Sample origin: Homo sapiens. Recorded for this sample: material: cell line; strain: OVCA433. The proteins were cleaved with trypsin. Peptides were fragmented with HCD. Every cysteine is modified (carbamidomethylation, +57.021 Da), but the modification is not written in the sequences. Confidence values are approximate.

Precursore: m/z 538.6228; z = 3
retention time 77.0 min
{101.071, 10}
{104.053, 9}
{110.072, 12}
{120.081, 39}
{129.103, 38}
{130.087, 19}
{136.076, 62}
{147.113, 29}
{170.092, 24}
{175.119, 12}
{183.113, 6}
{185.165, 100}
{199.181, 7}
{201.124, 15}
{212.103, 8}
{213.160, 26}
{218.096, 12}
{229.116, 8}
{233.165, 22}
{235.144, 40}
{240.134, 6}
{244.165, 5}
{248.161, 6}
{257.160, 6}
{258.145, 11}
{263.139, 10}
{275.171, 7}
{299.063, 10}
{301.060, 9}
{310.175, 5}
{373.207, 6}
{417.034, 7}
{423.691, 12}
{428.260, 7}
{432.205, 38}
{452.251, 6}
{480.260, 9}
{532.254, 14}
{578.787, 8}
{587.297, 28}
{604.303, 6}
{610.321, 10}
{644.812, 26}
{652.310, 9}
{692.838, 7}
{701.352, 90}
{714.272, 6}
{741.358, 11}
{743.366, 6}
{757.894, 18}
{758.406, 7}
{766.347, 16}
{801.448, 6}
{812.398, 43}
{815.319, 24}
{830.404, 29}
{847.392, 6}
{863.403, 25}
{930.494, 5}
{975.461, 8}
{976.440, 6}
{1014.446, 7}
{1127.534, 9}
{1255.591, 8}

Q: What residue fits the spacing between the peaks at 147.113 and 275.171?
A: They sit 128.058 apart, and that matches glutamine (Q) (residue mass 128.059).

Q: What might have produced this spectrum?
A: VILDNEEQRELQK
Match confidence: 99%

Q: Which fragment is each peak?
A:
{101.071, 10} Imm-Q
{104.053, 9} unassigned
{110.072, 12} unassigned
{120.081, 39} unassigned
{129.103, 38} y1-H2O
{130.087, 19} y1-NH3
{136.076, 62} unassigned
{147.113, 29} y1
{170.092, 24} unassigned
{175.119, 12} unassigned
{183.113, 6} unassigned
{185.165, 100} a2
{199.181, 7} unassigned
{201.124, 15} unassigned
{212.103, 8} unassigned
{213.160, 26} b2
{218.096, 12} unassigned
{229.116, 8} unassigned
{233.165, 22} unassigned
{235.144, 40} unassigned
{240.134, 6} unassigned
{244.165, 5} unassigned
{248.161, 6} unassigned
{257.160, 6} y2-H2O
{258.145, 11} y2-NH3
{263.139, 10} unassigned
{275.171, 7} y2
{299.063, 10} unassigned
{301.060, 9} unassigned
{310.175, 5} unassigned
{373.207, 6} unassigned
{417.034, 7} unassigned
{423.691, 12} unassigned
{428.260, 7} unassigned
{432.205, 38} unassigned
{452.251, 6} unassigned
{480.260, 9} unassigned
{532.254, 14} unassigned
{578.787, 8} y9-NH3 2+
{587.297, 28} y9 2+
{604.303, 6} unassigned
{610.321, 10} unassigned
{644.812, 26} y10 2+
{652.310, 9} unassigned
{692.838, 7} y11-NH3 2+
{701.352, 90} y11 2+
{714.272, 6} unassigned
{741.358, 11} unassigned
{743.366, 6} unassigned
{757.894, 18} y12 2+
{758.406, 7} unassigned
{766.347, 16} unassigned
{801.448, 6} unassigned
{812.398, 43} unassigned
{815.319, 24} unassigned
{830.404, 29} unassigned
{847.392, 6} unassigned
{863.403, 25} unassigned
{930.494, 5} y7
{975.461, 8} unassigned
{976.440, 6} unassigned
{1014.446, 7} unassigned
{1127.534, 9} unassigned
{1255.591, 8} unassigned

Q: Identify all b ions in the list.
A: b2.